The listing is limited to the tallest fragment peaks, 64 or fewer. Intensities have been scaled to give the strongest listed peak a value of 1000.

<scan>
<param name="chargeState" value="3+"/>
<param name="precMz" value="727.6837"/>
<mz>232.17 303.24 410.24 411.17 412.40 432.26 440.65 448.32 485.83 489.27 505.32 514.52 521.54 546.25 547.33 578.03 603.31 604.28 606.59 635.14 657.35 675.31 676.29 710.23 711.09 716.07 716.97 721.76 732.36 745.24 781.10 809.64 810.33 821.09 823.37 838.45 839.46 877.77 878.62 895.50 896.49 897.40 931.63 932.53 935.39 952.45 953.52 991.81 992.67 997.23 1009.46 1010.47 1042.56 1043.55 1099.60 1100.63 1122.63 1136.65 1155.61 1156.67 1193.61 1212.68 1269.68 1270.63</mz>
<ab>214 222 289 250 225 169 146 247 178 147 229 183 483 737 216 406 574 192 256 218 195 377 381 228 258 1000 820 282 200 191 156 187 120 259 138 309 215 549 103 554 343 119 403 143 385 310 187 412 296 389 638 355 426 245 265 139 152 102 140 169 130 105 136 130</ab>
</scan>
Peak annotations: {"y2 +GR": 232.17, "y3 +A": 303.24, "y4 +E[+57.0215]": 489.27, "y5 +N": 603.31, "y6 +E": 732.36, "y7 +Y": 895.50, "y7^2": 448.32, "y8 +N": 1009.46, "y8^2": 505.32, "y9 +L": 1122.63, "y10 +A": 1193.61, "y13^2 +YHF": 821.09, "y14^2 +L": 877.77, "y15^2 +D": 935.39, "y16^2 +L": 991.81, "b4-18": 410.24, "b7-18": 823.37, "b10-18^2": 578.03, "b13-18^2": 781.10, "p-18^3": 721.76, "y5 M+1": 604.28, "y7 M+1": 896.49, "y8 M+1": 1010.47}
Sequences that fit:
* QALDLYHFALNYENE[+57.0215]AGR | very low
* QALDLYHFALNYE[+57.0215]NEAGR | very low

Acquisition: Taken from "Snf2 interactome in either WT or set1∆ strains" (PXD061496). Sample organism: Saccharomyces cerevisiae. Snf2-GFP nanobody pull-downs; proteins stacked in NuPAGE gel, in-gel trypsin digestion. Recorded for this sample: material: Snf2-GFP affinity purification; extract: GFP nanobody pull-down, in-gel trypsin digest. The proteins had been digested by trypsin. Instrument: Orbitrap Fusion. The fragment scans are low resolution (about ±0.5 m/z).